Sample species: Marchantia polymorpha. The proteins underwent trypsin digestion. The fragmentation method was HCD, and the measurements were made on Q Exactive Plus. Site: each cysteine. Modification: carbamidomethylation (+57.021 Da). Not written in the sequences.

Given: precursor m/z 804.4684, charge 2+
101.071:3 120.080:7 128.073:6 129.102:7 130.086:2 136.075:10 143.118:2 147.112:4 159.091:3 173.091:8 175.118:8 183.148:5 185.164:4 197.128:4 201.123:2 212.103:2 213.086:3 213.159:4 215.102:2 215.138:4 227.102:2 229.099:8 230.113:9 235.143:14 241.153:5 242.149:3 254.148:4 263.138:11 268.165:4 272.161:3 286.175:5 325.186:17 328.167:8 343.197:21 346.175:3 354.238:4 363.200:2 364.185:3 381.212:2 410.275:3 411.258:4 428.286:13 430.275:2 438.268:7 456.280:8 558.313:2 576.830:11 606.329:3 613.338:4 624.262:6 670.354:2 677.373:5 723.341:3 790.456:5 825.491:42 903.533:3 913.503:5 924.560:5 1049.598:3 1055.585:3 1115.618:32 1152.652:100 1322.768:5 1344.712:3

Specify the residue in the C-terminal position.
Arginine, R.

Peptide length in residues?
16 residues.

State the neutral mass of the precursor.
1606.922 Da, from (m/z − 1.00728) × 2.

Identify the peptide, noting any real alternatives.
TALGLPMVPQAVGVVR (prob. 99%)

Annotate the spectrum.
Q immonium 101.071
b2 173.091
y1 175.118
internal VP 197.128
internal PM 229.099
internal ALG 242.149
b3-H2O 268.165
b3 286.175
b4-H2O 325.186
internal PMV 328.167
b4 343.197
a5 428.286
y4 430.275
b5-H2O 438.268
b5 456.280
y11 2+ 576.830
y8 825.491
y9 924.560
y11 1152.652
y13 1322.768

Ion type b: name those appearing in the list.
b2, b3, b4 and b5.